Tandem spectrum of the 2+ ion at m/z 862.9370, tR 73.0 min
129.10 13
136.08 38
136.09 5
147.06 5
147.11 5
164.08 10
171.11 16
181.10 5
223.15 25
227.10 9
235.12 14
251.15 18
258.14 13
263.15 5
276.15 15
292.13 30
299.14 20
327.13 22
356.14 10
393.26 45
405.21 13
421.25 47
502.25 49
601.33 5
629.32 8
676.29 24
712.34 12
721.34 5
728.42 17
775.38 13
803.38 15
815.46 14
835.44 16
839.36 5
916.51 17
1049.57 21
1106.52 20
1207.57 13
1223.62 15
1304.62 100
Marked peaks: y(1) = 147.11; y(2) = 276.15; y(4) = 502.25; y(5) = 676.29; y(6) = 839.36; y(9) = 1106.52; y(10) = 1207.57; y(11) = 1304.62; y(12)++ = 721.34; b(2) = 171.11; b(4) = 421.25; b(10) = 1049.57; b(11) = 1223.62; y(1)-H2O = 129.10; y(2)-H2O = 258.14; y(12)-H2O++ = 712.34; a(4) = 393.26; int(LH-CO) = 223.15; int(PE) = 227.10; int(HP) = 235.12; int(LH) = 251.15; int(PEE) = 356.14; int(PTGPLY) = 629.32; immonium Y = 136.08
Sequence: AVLHPTGPLYC[+71.0371]PEEK
Confidence: strong
Chemical formula: C78H121N19O23S
Calculated monoisotopic mass: 1723.8603 Da
Share of listed intensity explained: 72%
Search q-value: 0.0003
Taxon: Mus musculus
Neutral mass: 1723.859 Da

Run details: The biological material was derived from Mus musculus. Anti-Anks3 immunoprecipitation with Protein G magnetic beads; SDS-PAGE, 75 kDa band excised, in-gel reduction, alkylation and trypsin digestion; nanoACQUITY C18 nanoLC, Orbitrap HCD MS/MS, label-free quantitation, triplicate injections. Sample details: strain: Pkd1 flox/flox; Pax8rtTA; TetOCre; material: primary kidney cell culture; extract: anti-Anks3 immunoprecipitate, 75 kDa gel band. Digestion enzyme: trypsin. Mass spectrometer: Q Exactive Plus.